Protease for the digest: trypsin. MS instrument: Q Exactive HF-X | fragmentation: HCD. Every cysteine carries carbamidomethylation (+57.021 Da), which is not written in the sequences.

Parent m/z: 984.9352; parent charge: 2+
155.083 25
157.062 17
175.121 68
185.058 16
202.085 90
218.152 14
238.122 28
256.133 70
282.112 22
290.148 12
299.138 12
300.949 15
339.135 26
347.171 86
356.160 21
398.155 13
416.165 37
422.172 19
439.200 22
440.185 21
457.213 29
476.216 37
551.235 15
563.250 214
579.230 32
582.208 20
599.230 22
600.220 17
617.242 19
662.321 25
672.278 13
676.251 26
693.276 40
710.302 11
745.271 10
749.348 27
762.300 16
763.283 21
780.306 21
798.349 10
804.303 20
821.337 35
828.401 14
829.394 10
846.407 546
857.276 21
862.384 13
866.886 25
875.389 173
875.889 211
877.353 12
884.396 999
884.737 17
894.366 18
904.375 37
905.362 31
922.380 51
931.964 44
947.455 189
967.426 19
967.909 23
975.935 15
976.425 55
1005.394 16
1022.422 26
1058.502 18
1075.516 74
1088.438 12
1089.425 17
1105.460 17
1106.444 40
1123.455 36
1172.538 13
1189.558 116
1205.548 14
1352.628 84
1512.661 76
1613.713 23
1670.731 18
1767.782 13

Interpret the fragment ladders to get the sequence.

The precursor, m/z 984.9352 with charge state 2+, has neutral mass 1967.856 Da.

y series, read from the C-terminus, beginning at water plus a proton (19.018):
y1 175.121: +156.103 = R
y2 290.148: +115.027 = D
y3 347.171: +57.023 = G
y4 476.216: +129.045 = E
y5 563.250: +87.034 = S
y6 662.321: +99.071 = V
y7 749.348: +87.027 = S
y8 846.407: +97.059 = P
y9 947.455: +101.048 = T
y10 1075.516: +128.061 = Q
y11 1189.558: +114.042 = N
y12 1352.628: +163.070 = Y
y13 1512.661: +160.033 = C(+57.02)
y14 1613.713: +101.052 = T
y15 1670.731: +57.018 = G
y16 1767.782: +97.051 = P
Remaining mass between the last y ion and MH+: 201.08 = tentatively N + S, order unknown

b ladder from the N-terminus, baseline proton = 1.007:
b2 202.085: +201.078 = tentatively N + S, order unknown
b3 299.138: +97.053 = P
b4 356.160: +57.022 = G
b5 457.213: +101.053 = T
b6 617.242: +160.029 = C(+57.02)
b7 780.306: +163.064 = Y
b9 1022.422: +242.116 = tentatively E + L/I, or N + Q, order unknown
b10 1123.455: +101.033 = T

These singly charged ions give only part of the sequence: <201.078>PGTCYNQTPSVSEGDR.

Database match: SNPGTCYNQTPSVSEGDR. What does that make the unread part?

The gap of 201.078 is SN, calculated 201.075.
The peptide's calculated mass is 1967.828 Da.

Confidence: 99%
Peak assignments:
internal PG	155.083
y1	175.121
b2-NH3	185.058
b2	202.085
internal PGT-H2O	238.122
internal PGT	256.133
b3-NH3	282.112
y2	290.148
b3	299.138
b4-NH3	339.135
y3	347.171
b4	356.160
internal PGTC	416.165
b5-H2O	439.200
b5-NH3	440.185
b5	457.213
y4	476.216
y5	563.250
internal PGTCY	579.230
b6-H2O	599.230
b6-NH3	600.220
b6	617.242
y6	662.321
internal PGTCYN	693.276
y7	749.348
b7-H2O	762.300
b7-NH3	763.283
b7	780.306
y14-H2O 2+	798.349
y8-H2O	828.401
y8	846.407
y16-H2O 2+	875.389
y16-NH3 2+	875.889
y16 2+	884.396
y9	947.455
prec-H2O 2+	975.935
prec-NH3 2+	976.425
b9-NH3	1005.394
b9	1022.422
y10	1075.516
b10-H2O	1105.460
b10-NH3	1106.444
b10	1123.455
y11-NH3	1172.538
y11	1189.558
y12	1352.628
y13	1512.661
y14	1613.713
y15	1670.731
y16	1767.782